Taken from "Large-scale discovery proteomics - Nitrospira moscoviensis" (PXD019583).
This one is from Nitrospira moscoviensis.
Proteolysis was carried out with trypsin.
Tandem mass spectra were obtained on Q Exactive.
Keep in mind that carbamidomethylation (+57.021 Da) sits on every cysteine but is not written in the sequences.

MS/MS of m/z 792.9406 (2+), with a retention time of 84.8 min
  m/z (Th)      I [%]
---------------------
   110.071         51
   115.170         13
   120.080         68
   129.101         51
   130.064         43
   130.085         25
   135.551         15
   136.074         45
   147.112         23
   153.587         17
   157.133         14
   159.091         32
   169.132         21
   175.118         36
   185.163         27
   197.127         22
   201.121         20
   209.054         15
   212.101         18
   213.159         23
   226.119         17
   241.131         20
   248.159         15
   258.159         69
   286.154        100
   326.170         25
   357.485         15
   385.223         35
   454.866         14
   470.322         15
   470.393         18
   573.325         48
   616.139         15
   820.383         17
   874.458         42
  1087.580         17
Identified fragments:
m/z 120.080: F immonium
m/z 129.101: y1-H2O
m/z 130.085: y1-NH3
m/z 147.112: y1
m/z 159.091: W immonium
m/z 169.132: internal PV-CO
m/z 185.163: internal VL-CO
m/z 197.127: internal PV
m/z 212.101: internal NP
m/z 213.159: internal VL
m/z 248.159: y2
m/z 258.159: a2
m/z 286.154: b2
m/z 326.170: internal PVE
m/z 385.223: b3
m/z 573.325: y5
m/z 874.458: y8
m/z 1087.580: y10
Ranking:
1. WVVLVNPGFPVETK [high, 99%]
Modified residues: none
Elemental formula: C77H117N17O19
Theoretical neutral mass: 1583.8712 Da
Precursor mass error: -2.8 ppm
Share of listed intensity explained: 62%
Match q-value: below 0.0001
Protein's organism: Nitrospira moscoviensis
Stretches of unproven order: W1-V2, V5-N6, P7-F9, P10-E12